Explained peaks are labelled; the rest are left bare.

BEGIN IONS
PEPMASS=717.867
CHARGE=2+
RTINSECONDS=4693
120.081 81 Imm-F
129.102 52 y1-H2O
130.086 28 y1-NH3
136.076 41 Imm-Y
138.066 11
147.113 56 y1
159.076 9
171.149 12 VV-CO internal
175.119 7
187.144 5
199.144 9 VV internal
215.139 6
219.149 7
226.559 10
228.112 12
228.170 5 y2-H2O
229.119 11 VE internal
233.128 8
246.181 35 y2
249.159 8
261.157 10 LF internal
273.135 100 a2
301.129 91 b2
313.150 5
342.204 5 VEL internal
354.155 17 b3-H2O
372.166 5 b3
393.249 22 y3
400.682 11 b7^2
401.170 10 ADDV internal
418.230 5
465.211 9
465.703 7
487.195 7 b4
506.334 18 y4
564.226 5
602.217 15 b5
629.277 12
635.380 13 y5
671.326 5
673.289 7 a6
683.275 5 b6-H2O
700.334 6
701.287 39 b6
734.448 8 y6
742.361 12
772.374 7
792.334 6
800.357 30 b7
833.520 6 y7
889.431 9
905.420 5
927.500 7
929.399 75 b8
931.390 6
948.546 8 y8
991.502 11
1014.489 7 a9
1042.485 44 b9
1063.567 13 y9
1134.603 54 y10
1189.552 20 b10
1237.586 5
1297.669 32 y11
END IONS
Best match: HYADDVVELFVK, probability 99%
Modified residues: none
Molecular formula: C67H99N15O20
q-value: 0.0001
Protein: Pyruvate/oxaloacetate carboxyltransferase (Ferpe_2028, H9UEY2)
Protein's organism: Fervidobacterium pennivorans
Precursor neutral mass: 1433.719 Da
Order taken from the database: none

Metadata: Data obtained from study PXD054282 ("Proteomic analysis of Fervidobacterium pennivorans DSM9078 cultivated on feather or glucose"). This one is from Fervidobacterium pennivorans DSM 9078. Experimental condition: strain: DSM 9078; genome: CP003260. The digestion used trypsin. MS used: Orbitrap Exploris 480.